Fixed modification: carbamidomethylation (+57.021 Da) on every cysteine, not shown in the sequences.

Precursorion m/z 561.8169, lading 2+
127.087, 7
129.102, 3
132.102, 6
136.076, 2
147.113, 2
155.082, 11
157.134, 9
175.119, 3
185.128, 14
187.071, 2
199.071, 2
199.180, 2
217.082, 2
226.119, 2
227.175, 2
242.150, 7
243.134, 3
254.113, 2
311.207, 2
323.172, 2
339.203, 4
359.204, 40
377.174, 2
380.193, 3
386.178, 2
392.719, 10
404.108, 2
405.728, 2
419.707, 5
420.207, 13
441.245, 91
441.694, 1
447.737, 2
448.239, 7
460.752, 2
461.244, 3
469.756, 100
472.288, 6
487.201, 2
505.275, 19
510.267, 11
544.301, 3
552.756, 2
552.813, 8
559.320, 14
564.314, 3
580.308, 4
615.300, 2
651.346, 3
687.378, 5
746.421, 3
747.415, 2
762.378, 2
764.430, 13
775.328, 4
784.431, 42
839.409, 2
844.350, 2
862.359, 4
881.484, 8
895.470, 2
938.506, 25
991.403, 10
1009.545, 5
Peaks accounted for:
- y1, 175.119
- y3, 359.204
- y4, 472.288
- y5, 559.320
- y6, 687.378
- y7, 784.431
- y7(2+), 392.719
- y8, 881.484
- y8(2+), 441.245
- y9, 938.506
- y9(2+), 469.756
- y10, 1009.545
- y10(2+), 505.275
- b2, 185.128
- b3, 242.150
- b4, 339.203
- b6, 564.314
- b7, 651.346
- b8, 764.430
- y9-H2O(2+), 460.752
- y9-NH3(2+), 461.244
- b8-H2O, 746.421
- a2, 157.134
- a4, 311.207
- parent-H2O(2+), 552.813
- int. GP-CO, 127.087
- int. GP, 155.082
- int. PQ, 226.119
- int. PPQ, 323.172
- int. GPPQ, 380.193
Matches:
  LAGPPQSLPSR - very strong, 99%
Chemical formula: C49H83N15O15
Explained intensity: 80%
Bonds covered: 9 of 10
Observed mass: 1121.619 Da
Order taken from the database: P9-S10

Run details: The sample: run type: standard. The peptide ions were fragmented by HCD. These are synthetic peptides, not a digest.